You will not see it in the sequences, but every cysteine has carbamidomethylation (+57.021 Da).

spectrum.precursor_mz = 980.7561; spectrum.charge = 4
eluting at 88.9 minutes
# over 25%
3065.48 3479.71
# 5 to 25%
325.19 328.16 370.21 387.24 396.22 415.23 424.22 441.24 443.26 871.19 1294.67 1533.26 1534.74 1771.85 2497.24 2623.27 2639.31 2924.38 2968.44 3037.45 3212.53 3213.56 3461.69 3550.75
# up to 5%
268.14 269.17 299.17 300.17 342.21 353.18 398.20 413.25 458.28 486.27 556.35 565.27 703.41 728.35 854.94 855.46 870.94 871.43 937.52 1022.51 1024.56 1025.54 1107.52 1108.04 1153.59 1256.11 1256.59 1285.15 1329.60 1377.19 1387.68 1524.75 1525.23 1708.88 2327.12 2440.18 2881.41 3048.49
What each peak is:
443.26  y4
556.35  y5 +I
703.41  y6 +F
937.52  y8 +PH
1024.56  y9 +S
1153.59  y10 +E
1387.68  y12 +SF
1771.85  y16
1107.52  y20 2+
2327.12  y21 +I
2440.18  y22 +L
2497.24  y23 +G
2639.31  y25 +AA
2881.41  y27 +EL
2968.44  y28 +S
3065.48  y29 +P
1533.26  y29 2+
1022.51  y29 3+
3212.53  y30 +F
3479.71  y33 +PGL
3550.75  y34 +A
370.21  b4
441.24  b5 +A
855.46  b9
3048.49  y29-NH3
1524.75  y29-NH3 2+
3461.69  y33-H2O
353.18  b4-NH3
424.22  b5-NH3
342.21  a4
413.25  a5
299.17  int(NAL)
415.23  int(PGLF)
Candidate: ANALAPGLFPSELAAGLIGNRDPGTESFESPHFIPAQK, probability 90%
PTMs: none
Elemental formula: C177H271N47O54
Monoisotopic mass: 3918.9905 Da
Precursor error: +1.2 ppm
Share of listed intensity explained: 70%
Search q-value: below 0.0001
Protein: Uncharacterized protein (SMACR_09397, A0A8S8ZFY6)
Location: 232-269
Organism: Sordaria macrospora
Observed mass: 3918.995 Da
Residues whose order the peaks leave open: A1-L4, P6-L8, E12-L13, G19-D22, P23-E26, S27-F28, P31-H32, P35-K38

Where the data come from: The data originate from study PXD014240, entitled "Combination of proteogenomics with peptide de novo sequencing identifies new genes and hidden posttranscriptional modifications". Sample source (organism): Sordaria macrospora. Sample details: strain: R19027 (wild type); genotype: wild type; genome: PRJNA391581; material: mycelium; time: 7 days; medium: BMM liquid medium; method: trypsin digestion, pH 8. The digesting enzyme was trypsin.